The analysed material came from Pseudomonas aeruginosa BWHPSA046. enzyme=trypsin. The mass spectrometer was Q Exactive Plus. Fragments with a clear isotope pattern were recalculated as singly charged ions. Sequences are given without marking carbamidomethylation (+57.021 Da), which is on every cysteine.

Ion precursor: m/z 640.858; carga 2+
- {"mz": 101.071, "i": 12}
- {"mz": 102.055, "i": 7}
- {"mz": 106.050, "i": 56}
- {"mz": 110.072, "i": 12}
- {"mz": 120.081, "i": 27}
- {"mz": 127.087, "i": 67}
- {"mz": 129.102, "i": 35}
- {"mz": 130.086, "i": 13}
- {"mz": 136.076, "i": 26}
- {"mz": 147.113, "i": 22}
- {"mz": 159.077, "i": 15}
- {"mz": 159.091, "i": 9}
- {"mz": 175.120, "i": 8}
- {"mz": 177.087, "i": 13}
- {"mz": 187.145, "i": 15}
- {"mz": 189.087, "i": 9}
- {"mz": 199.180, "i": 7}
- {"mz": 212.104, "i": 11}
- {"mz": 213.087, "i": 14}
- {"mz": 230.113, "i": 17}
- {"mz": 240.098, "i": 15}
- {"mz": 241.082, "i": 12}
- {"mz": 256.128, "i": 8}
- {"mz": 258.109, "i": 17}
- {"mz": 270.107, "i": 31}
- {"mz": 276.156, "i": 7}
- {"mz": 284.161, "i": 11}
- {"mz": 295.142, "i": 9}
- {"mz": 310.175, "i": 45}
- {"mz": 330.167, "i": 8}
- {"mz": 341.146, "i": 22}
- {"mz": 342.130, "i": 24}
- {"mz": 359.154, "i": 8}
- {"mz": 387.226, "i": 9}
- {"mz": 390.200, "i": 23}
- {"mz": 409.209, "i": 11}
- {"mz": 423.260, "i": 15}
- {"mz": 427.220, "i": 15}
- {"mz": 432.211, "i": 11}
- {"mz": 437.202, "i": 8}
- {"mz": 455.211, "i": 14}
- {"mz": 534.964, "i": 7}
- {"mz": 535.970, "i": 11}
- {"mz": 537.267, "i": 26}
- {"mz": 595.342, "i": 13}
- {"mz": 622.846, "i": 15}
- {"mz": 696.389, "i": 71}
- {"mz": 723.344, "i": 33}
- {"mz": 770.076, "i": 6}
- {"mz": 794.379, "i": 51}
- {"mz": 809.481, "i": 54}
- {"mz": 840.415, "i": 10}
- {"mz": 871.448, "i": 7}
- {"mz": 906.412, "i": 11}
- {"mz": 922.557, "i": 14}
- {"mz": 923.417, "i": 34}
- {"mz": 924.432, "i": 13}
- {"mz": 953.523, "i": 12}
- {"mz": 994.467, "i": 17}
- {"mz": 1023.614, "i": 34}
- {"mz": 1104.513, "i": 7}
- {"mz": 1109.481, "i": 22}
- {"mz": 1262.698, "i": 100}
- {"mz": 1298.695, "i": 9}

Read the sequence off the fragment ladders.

In neutral form, the 2+ precursor at m/z 640.858 has a mass of 1279.701 Da.

y ladder (C-terminus first), start = water + proton (19.018):
y1 147.113: +128.095 = K
y2 310.175: +163.062 = Y
y3 423.260: +113.085 = L/I
y5 595.342: +172.082 = tentatively A + T, order unknown
y6 696.389: +101.047 = T
y7 809.481: +113.092 = L/I
y8 922.557: +113.076 = L/I
y9 1023.614: +101.057 = T
From the last y ion to the intact peptide (MH+): 257.09 = tentatively C(+57.02) + P, or E + Q, order unknown

b series, read from the N-terminus, beginning at a proton (1.007):
b2 258.109: +257.102 = tentatively A + W, or C(+57.02) + P, or E + Q, order unknown
b3 359.154: +101.045 = T

Result: <257.102>TLLT<172.082>LYK, incomplete where a mass is shown. L stands for leucine or isoleucine, which have the same mass.

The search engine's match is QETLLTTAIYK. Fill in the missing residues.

QE accounts for the 257.102 gap (calc. 257.101).
TA accounts for the 172.082 gap (calc. 172.085).
Total: 1279.702 Da calculated, 1279.701 Da from the precursor.

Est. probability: 99%
Labelled peaks:
101.07	a1
102.06	immonium E
129.10	y1-H2O
130.09	y1-NH3
136.08	immonium Y
147.11	y1
230.11	a2
240.10	b2-H2O
241.08	b2-NH3
258.11	b2
310.18	y2
341.15	b3-H2O
342.13	b3-NH3
359.15	b3
387.23	LTTA internal
423.26	y3
455.21	b4-NH3
595.34	y5
696.39	y6
809.48	y7
922.56	y8
953.52	b9-H2O
1023.61	y9